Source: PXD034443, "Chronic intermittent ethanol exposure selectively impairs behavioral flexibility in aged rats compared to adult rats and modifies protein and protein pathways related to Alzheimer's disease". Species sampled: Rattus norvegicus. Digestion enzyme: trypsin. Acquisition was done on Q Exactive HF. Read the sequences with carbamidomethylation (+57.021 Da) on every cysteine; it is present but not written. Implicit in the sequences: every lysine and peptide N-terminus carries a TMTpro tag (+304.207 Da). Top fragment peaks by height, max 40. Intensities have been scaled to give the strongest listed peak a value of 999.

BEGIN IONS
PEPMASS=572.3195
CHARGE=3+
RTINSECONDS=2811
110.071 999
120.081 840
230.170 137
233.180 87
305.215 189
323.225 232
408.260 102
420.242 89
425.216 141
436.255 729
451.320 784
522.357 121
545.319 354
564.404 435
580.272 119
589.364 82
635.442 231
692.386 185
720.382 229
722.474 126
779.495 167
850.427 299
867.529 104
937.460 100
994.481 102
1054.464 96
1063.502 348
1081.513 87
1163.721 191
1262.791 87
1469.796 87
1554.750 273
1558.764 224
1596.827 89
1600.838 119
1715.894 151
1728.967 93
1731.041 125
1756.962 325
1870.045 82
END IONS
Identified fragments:
451.320 y1+ +K
564.404 y2+ +L
635.442 y3+ +A
722.474 y4+ +S
779.495 y5+ +G
436.255 b1+ +M
720.382 b3+ +HF
425.216 b4++ +E
408.260 a1+
545.319 a2+
692.386 a3+
110.071 Imm-H
120.081 Imm-F
305.215 cleaved tag
Interpretation: MHFESGSALK (prob. 99%)
Modifications: only the fixed ones
Theoretical neutral mass: 1713.9369 Da
Precursor mass error: -0.1 ppm
Matched intensity: 59%
Backbone bonds with an ion: 8 of 9
Protein: Ubiquitin carboxyl-terminal hydrolase isozyme L3 (Uchl3, Q91Y78)
Organism: Rattus norvegicus
Order taken from the database: H2-F3